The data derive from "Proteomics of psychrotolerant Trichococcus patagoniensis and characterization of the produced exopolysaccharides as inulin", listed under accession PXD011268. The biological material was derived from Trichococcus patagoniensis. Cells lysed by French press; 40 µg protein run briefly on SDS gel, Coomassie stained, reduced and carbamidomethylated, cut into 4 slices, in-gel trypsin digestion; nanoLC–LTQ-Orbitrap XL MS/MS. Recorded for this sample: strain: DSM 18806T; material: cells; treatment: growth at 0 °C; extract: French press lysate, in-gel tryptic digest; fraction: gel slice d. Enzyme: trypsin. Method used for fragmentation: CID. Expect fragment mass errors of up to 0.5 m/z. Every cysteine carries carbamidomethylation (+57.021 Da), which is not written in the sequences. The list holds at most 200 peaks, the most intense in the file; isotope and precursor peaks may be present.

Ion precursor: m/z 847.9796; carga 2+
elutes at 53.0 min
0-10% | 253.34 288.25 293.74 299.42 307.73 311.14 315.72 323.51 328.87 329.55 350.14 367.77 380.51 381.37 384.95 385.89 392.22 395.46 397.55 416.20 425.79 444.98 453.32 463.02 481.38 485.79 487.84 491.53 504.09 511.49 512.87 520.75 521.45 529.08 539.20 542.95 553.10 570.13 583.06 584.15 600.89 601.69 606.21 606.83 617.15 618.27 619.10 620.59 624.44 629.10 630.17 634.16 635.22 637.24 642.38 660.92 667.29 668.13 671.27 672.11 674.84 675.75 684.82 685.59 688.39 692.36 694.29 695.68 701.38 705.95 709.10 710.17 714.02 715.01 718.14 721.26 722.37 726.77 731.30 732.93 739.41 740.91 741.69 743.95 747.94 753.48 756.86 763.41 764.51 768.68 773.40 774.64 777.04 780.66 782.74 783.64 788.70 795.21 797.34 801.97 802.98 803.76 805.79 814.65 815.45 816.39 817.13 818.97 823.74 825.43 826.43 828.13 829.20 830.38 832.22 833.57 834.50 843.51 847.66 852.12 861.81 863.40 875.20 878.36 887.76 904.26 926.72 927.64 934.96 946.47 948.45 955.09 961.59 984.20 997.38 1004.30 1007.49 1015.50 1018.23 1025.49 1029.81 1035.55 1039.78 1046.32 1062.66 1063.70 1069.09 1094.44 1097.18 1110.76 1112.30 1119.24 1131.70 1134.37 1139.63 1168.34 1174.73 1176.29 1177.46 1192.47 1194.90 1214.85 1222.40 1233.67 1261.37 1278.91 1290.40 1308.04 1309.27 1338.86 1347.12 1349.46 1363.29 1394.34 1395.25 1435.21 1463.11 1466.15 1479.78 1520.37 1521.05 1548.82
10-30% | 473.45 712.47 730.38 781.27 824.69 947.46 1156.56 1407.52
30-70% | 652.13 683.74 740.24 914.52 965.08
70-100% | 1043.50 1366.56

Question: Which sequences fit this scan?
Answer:
1. SQLPLIEAIT[+27.9949]QGQLR (very likely, 90%)

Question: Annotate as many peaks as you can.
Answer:
mz,ion
311.14,b3-18
328.87,b3
416.20,y3
539.20,b5
584.15,y5-17
634.16,b6-18
652.13,b6
683.74,y12(2+)
730.38,y6
731.30,y6 iso1
740.24,y13(2+)
763.41,b7-18
781.27,b7
825.43,y7-18
826.43,y7-18 iso1
914.52,y8
947.46,b9-18
948.45,b9-18 iso1
1025.49,y9-18
1043.50,y9
1094.44,b10
1156.56,y10
1222.40,b11
1366.56,y12
1407.52,b13
1479.78,y13